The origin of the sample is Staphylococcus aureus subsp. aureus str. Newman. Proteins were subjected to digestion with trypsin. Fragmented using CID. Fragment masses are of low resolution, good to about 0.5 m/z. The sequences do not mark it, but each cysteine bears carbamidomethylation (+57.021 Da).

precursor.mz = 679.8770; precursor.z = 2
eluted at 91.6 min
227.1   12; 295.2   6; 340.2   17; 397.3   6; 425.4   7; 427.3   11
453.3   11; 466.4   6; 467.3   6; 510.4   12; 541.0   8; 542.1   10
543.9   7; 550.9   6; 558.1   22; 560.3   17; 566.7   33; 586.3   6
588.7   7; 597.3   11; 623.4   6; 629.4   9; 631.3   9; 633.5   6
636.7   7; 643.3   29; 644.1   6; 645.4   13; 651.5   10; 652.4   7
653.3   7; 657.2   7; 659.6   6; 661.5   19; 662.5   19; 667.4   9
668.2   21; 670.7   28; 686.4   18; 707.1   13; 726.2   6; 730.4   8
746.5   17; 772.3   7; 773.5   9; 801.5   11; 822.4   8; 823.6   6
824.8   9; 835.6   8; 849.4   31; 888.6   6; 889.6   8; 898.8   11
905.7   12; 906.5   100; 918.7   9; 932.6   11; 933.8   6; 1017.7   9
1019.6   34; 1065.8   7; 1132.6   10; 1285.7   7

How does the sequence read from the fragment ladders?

The precursor is at m/z 679.8770, its charge is 2+, and its neutral mass is 1357.739 Da.

y series (read from the C-terminus; start 19.018, water plus a proton):
y ion 427.3: +408.3 = a gap, left open
y ion 629.4: +202.1 = a gap (could be A + M, or D + S, or T + T, in either order)
y ion 686.4: +57.0 = G
y ion 849.4: +163.0 = Y
y ion 906.5: +57.1 = G
y ion 1019.6: +113.1 = L/I
y ion 1132.6: +113.0 = L/I
From the final y ion to the full peptide (MH+): 226.1 = a gap (could be E + P, or L/I + L/I, in either order)

b-ion ladder, read starting at the N-terminus, from a single proton (1.007):
b2 227.1: +226.1 = a gap (could be E + P, or L/I + L/I, in either order)
b3 340.2: +113.1 = L/I
b4 453.3: +113.1 = L/I
b5 510.4: +57.1 = G
b7 730.4: +220.0 = a gap (could be G + Y, in either order)
b8 801.5: +71.1 = A
b9 932.6: +131.1 = M
End of the b ladder to MH+ - H2O: 408.1 = a gap, left open

Putting the steps together: <226.1>LLGYGAM<408.3>. This is not a full sequence. I and L are not distinguished.

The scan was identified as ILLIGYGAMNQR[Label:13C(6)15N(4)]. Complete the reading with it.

226.1 Da is IL, whose residues add up to 226.168.
408.3 Da is NQR[Label:13C(6)15N(4)], whose residues add up to 408.211.
Its calculated mass is 1357.742 Da, and the precursor gives 1357.739.

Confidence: 99%
Peaks accounted for:
- y8+, 906.5
- y9+, 1019.6
- y10++, 566.7
- y7+, 849.4
- y6+, 686.4
- b3+, 340.2
- a6+, 645.4
- b5+, 510.4
- b2+, 227.1
- y3+, 427.3
- b8+, 801.5
- b4+, 453.3
- b9+, 932.6
- y10+, 1132.6
- y5+, 629.4
- a8+, 773.5
- b7+, 730.4
- y2-H2O+, 295.2
- b9+ isotope, 933.8
- y11++, 623.4